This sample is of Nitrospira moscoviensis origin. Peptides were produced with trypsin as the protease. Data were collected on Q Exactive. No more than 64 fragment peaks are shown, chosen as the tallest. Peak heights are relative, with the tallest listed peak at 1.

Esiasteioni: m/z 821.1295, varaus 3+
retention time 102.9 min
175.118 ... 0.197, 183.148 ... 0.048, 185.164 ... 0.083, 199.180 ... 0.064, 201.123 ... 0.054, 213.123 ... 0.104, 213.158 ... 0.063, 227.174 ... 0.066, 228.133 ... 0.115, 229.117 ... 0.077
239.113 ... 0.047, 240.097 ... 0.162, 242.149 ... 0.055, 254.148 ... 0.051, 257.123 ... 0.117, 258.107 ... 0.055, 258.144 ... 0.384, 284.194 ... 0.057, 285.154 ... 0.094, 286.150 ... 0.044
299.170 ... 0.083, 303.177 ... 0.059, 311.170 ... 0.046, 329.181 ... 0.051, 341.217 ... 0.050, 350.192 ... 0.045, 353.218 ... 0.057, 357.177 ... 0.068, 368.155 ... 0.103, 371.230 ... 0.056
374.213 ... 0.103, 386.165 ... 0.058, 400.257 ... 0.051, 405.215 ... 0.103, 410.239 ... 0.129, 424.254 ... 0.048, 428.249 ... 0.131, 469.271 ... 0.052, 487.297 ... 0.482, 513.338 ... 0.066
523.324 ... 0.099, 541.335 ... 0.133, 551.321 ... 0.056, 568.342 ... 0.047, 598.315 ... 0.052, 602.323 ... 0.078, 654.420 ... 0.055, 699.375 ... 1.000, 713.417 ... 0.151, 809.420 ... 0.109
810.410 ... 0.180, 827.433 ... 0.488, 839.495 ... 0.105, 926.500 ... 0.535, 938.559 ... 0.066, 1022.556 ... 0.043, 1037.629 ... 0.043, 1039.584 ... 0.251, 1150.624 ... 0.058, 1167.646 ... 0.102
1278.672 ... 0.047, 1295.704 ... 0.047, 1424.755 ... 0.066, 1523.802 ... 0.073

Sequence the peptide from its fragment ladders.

From precursor m/z 821.1295 and charge 3+, the neutral mass comes to 2460.367 Da.

Reading from the C-terminal end, the y series starts at water plus a proton (19.018):
y1 175.118: +156.100 = R
y2 303.177: +128.059 = Q
y3 374.213: +71.036 = A
y4 487.297: +113.084 = L/I
y5 602.323: +115.026 = D
y6 699.375: +97.052 = P
y7 827.433: +128.058 = Q
y8 926.500: +99.067 = V
y9 1039.584: +113.084 = L/I
y10 1167.646: +128.062 = Q
y11 1295.704: +128.058 = Q
y12 1424.755: +129.051 = E
From the last y ion up to MH+: 1036.62 = unidentified residues

With a proton (1.007) as the starting point, the b ladder from the N-terminus reads:
b ion 258.144: +257.137 = a gap consistent with E + K, or R + T
b ion 371.230: +113.086 = L/I
b ion 428.249: +57.019 = G
b ion 541.335: +113.086 = L/I
b ion 654.420: +113.085 = L/I
b ion 839.495: +185.075 = a gap consistent with A + N, or G + Q
b ion 938.559: +99.064 = V
b ion 1037.629: +99.070 = V

Reading, N- to C-terminus: {257.137}LGLL{185.075}VVEQQLVQPDLAQR (unresolved stretches are given as masses). L = Leu or Ile.

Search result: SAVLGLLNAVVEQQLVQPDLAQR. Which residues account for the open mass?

SAV accounts for the 257.137 gap (calc. 257.138).
NA accounts for the 185.075 gap (calc. 185.080).
Total: 2460.370 Da calculated, 2460.367 Da from the precursor.

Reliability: 0.99
What each peak is: 175.118 y1, 303.177 y2, 374.213 y3, 487.297 y4, 602.323 y5, 699.375 y6, 350.192 y6^2, 827.433 y7, 926.500 y8, 1039.584 y9, 1167.646 y10, 1295.704 y11, 1424.755 y12, 1523.802 y13, 258.144 b3, 371.230 b4, 428.249 b5, 541.335 b6, 654.420 b7, 839.495 b9, 938.559 b10, 1037.629 b11, 286.150 y2-NH3, 809.420 y7-H2O, 810.410 y7-NH3, 405.215 y7-H2O^2, 1022.556 y9-NH3, 1150.624 y10-NH3, 1278.672 y11-NH3, 353.218 b4-H2O, 410.239 b5-H2O, 523.324 b6-H2O, 400.257 a5, 513.338 a6, 185.164 internal-VL-CO, 199.180 internal-LL-CO, 201.123 internal-VE-CO, 213.158 internal-VL, 227.174 internal-LL, 228.133 internal-LN, 229.117 internal-VE, 240.097 internal-EQ-H2O, 242.149 internal-QL, 257.123 internal-QQ, 258.107 internal-EQ, 284.194 internal-AVL, 285.154 internal-NAV, 299.170 internal-LNA, 341.217 internal-LLN, 357.177 internal-VEQ, 368.155 internal-EQQ-H2O, 386.165 internal-EQQ, 469.271 internal-QQLV